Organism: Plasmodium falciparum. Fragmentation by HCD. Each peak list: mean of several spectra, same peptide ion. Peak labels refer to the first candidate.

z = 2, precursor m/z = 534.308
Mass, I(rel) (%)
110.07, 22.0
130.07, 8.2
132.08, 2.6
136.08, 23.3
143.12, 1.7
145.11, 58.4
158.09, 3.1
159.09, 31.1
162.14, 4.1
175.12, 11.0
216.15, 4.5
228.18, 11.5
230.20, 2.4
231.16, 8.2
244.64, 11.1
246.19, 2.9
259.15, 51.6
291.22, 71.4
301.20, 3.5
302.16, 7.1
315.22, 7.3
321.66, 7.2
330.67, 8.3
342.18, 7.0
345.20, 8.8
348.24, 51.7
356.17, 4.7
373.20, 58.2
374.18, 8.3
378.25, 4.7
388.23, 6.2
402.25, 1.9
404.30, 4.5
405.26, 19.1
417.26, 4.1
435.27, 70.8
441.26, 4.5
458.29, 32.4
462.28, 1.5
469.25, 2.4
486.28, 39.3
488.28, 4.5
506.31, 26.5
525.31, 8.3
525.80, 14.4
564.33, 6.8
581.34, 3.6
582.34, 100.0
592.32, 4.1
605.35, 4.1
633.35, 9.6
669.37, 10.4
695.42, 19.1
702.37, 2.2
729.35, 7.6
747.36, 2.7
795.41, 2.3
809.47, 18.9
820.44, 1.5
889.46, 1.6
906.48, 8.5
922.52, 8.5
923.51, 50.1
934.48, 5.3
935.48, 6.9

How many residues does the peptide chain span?
A total of 7 residues.

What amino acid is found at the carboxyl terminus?
Lysine (K).

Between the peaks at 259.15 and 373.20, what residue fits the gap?
The gap equals 114.05 and corresponds to asparagine (N), which has a residue mass of 114.04.

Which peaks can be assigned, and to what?
145.11: intact tag
231.16: a1
259.15: b1
291.22: y1
345.20: a2
348.24: y2
356.17: b2-NH3
373.20: b2
417.26: y3-H2O
435.27: y3
458.29: a3
469.25: b3-NH3
486.28: b3
525.31: parent-H2O^2
525.80: parent-NH3^2
564.33: y4-H2O
582.34: y4
605.35: a4
633.35: b4
695.42: y5
702.37: b5-H2O
809.47: y6

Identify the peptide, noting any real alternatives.
1. [+144.1021]-NNIFSGK[+144.1021]	99%